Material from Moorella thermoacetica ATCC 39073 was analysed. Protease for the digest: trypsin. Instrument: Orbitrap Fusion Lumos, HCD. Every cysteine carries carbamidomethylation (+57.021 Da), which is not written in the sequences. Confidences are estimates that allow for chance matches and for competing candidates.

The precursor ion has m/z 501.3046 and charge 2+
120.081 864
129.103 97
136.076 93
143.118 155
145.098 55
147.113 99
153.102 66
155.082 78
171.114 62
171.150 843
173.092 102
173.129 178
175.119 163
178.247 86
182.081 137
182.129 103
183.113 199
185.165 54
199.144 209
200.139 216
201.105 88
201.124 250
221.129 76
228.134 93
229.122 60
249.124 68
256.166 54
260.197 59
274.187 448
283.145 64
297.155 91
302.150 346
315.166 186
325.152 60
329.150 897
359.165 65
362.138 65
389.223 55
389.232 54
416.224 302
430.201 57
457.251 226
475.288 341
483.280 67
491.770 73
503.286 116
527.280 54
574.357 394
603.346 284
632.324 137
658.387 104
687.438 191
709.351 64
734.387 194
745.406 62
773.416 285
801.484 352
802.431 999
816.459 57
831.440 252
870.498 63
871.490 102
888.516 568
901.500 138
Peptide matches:
#1 ISNLVSQLK [99%]
Modifications: none
Chemical formula: C44H80N12O14
Calculated monoisotopic mass: 1000.5917 Da
Mass error: +2.9 ppm
Bonds covered: 7 of 8
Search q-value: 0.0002
Measured neutral mass: 1000.595 Da
Cleavage: one end was not made by the enzyme
Identified fragments:
m/z 129.103: y1-H2O
m/z 147.113: y1
m/z 173.129: a2
m/z 183.113: b2-H2O
m/z 201.124: b2
m/z 260.197: y2
m/z 297.155: b3-H2O
m/z 315.166: b3
m/z 475.288: y4
m/z 574.357: y5
m/z 687.438: y6
m/z 801.484: y7
m/z 870.498: y8-H2O
m/z 871.490: y8-NH3
m/z 888.516: y8